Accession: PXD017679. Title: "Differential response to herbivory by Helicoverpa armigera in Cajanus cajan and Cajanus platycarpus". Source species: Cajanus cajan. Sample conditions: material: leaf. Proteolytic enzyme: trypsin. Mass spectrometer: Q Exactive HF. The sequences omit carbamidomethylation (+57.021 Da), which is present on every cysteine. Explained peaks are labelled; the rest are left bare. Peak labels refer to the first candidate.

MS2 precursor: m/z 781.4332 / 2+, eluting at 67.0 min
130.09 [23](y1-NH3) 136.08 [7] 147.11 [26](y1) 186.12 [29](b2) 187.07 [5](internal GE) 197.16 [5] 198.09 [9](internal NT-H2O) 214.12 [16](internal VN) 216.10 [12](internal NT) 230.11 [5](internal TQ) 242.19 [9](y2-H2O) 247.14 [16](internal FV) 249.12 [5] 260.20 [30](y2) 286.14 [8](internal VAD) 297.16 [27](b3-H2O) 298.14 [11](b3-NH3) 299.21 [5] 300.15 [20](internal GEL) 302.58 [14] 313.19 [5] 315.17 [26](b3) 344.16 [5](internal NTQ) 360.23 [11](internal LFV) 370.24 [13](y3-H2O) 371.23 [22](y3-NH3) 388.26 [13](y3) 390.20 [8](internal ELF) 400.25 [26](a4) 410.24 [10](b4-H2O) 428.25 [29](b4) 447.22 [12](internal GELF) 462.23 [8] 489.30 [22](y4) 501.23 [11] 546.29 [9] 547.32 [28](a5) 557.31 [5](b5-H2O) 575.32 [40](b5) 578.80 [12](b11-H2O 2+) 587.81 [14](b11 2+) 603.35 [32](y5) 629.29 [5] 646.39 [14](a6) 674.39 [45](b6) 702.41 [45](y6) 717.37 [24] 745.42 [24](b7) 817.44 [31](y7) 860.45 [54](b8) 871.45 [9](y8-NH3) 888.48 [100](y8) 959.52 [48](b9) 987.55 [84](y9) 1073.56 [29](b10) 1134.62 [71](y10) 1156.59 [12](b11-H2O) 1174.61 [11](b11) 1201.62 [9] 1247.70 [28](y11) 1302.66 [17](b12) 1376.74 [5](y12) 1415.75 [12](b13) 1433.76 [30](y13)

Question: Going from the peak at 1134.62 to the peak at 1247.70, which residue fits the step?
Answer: The residue matching the gap of 113.08 is leucine or isoleucine (L/I), residue mass 113.08.

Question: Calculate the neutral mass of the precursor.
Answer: 1560.852 Da, from (m/z − 1.00728) × 2.

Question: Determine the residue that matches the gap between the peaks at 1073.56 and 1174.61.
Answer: The interval measures 101.05 and matches threonine (T), residue mass 101.05.

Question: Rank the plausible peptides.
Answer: KGELFVADVNTQLK
Confidence: high
Next best: none in contention

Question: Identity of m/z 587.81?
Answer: m/z 587.81 is due to b11 2+, that is, the first 11 residues (KGELFVADVNT), charge 2+.

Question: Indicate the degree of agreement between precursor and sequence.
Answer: The calculated m/z equals 781.4329; accordingly, the error equals +0.4 ppm.